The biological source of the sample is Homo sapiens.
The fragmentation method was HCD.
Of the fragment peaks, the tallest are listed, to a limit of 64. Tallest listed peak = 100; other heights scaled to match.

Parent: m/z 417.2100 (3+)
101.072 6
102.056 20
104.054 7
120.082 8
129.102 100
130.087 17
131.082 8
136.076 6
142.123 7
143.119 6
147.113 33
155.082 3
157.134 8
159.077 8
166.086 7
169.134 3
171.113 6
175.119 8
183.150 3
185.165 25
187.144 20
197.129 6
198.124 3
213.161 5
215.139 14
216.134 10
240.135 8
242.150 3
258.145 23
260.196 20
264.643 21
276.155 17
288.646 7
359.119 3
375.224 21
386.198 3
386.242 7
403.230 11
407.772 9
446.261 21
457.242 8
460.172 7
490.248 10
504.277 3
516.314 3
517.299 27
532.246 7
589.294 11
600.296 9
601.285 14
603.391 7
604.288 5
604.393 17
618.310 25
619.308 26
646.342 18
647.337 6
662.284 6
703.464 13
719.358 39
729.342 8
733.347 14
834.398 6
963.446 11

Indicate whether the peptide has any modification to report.
No, none.

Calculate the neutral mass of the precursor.
1248.608 Da, where the mass equals 3 times (m/z − 1.00728).

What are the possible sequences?
ASKEGMEAAVEK, 99%

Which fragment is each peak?
imm E at 102.056; imm M at 104.054; y1-H2O at 129.102; y1-NH3 at 130.087; a2 at 131.082; y1 at 147.113; b2 at 159.077; AAV internal at 242.150; y2-H2O at 258.145; y2 at 276.155; y3 at 375.224; y4 at 446.261; y5 at 517.299; y6 at 646.342; y8 at 834.398; y9 at 963.446

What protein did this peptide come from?
5'-3' exoribonuclease 2 (XRN2, Q9H0D6), residues 121 to 132.

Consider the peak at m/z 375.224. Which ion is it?
You are looking at y3 at m/z 375.224, which corresponds to the last 3 residues (VEK), charge 1+.

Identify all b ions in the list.
b2.